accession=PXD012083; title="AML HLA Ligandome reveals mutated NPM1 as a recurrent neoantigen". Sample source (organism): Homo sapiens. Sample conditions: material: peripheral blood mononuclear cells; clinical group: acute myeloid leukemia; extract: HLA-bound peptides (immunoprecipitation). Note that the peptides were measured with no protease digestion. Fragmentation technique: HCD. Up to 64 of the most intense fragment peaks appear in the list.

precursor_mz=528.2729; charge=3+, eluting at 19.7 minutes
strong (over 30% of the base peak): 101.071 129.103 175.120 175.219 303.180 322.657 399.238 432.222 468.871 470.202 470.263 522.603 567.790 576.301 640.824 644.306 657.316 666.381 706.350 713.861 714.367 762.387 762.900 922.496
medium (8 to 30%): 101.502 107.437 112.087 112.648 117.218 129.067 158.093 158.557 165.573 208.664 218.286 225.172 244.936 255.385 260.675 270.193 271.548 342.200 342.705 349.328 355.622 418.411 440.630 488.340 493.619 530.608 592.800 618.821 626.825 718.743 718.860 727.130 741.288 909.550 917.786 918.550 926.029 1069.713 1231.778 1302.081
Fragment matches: 175.12 y1 | 303.18 y2 | 432.22 y3 | 644.31 y5 | 322.66 y5++ | 592.80 y9++ | 657.32 y10++ | 713.86 y11++ | 270.19 b2 | 399.24 b3 | 342.20 b5++ | 470.26 b7++ | 576.30 b9++ | 640.82 b10++ | 158.09 y1-NH3 | 666.38 b5-NH3 | 922.50 b7-NH3 | 567.79 b9-NH3++ | 522.60 prec-NH3+++ | 101.07 imm(Q) | 112.09 imm(R-NH3) | 714.37 y11++ iso1
Match: RLEQRQQPDEQR (confidence 99%)
Monoisotopic mass: 1581.7972 Da | Precursor error: -0.2 ppm | Backbone bonds with an ion: 8 of 11 | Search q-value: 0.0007 | Protein: Heterogeneous nuclear ribonucleoprotein L (HNRNPL, P14866) | Residues: 15-26 | Observed mass: 1581.797 Da | Order not shown by the fragments: Q4-R5, P8-D9